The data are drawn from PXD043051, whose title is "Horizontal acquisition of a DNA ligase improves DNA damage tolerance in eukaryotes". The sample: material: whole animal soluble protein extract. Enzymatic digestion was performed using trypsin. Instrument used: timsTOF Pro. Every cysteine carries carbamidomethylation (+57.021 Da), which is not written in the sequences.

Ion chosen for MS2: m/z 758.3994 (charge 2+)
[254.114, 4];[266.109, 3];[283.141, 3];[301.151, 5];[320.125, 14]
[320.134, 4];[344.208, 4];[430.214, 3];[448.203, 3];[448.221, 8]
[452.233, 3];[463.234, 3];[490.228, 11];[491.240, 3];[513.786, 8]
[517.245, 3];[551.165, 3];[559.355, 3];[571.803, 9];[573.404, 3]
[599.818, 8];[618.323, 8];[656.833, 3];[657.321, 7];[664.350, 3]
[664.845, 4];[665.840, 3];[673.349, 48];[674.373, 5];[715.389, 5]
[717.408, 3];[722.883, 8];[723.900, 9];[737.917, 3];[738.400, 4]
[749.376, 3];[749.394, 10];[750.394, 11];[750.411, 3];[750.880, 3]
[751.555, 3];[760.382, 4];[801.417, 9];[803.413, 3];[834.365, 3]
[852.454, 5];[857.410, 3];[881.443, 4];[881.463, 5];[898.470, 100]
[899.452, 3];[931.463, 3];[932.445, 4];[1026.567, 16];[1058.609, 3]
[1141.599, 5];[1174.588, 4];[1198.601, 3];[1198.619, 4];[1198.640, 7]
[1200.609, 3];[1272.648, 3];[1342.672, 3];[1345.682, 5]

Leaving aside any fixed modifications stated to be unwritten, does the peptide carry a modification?
No, none to report.

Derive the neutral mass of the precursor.
1514.784 Da; that is (m/z − 1.00728) times 2.

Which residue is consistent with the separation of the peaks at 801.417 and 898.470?
Gap 97.053: proline (P), residue mass 97.053.

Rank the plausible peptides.
AVFGDKPSENKPAR, confident, 99%

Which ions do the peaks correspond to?
898.470 y8
673.349 y12++
1026.567 y9
320.125 internal-FGD
490.228 b5
749.394 p-H2O++
801.417 y7
448.221 internal-FGDK
722.883 y13++
513.786 y9++
618.323 b6
599.818 y11++
1345.682 y12
1141.599 y10
301.151 internal-GDK
715.389 b7
1198.619 y11
881.443 y8-NH3
664.845 y12-NH3++
664.350 y12-H2O++
931.463 b9

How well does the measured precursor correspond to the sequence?
The calculated m/z is 758.3993, so the error is +0.1 ppm.

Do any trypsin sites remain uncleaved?
None.